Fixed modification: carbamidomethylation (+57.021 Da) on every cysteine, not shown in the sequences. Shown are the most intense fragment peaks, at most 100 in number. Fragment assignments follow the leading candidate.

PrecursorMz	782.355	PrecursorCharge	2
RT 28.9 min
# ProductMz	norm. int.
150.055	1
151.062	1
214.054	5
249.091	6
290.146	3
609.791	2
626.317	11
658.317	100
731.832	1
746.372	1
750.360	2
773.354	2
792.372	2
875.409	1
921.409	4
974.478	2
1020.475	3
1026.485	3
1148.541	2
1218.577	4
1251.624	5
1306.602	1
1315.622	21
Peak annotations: 249.091 (b2), 290.146 (y2), 609.791 (y10^2), 626.317 (y11-CH4SO^2), 658.317 (y11^2), 731.832 (y12^2), 746.372 (y6), 750.360 (p-CH4SO^2), 773.354 (p-H2O^2), 875.409 (y7), 974.478 (y8), 1218.577 (y10), 1251.624 (y11-CH4SO), 1315.622 (y11)
Hits:
- TM(ox)PPM(ox)VEVELDDR (99%)
Bonds covered: 7 of 12
Source protein: Large ribosomal subunit protein uL6 (rplF, A0A0D8FYR3)
Residues: 36-48
Species: Ferrimicrobium acidiphilum
Observed mass: 1562.695 Da
Residues whose order the peaks leave open: P4-M5, V8-D11, D12-R13

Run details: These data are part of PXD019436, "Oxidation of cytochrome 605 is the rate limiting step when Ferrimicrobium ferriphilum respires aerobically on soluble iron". The sample originates from Ferrimicrobium acidiphilum DSM 19497. Sample conditions: strain: DSM 19497; material: cells. The protease used was trypsin. MS2 spectra: HCD, acquired on Orbitrap Fusion.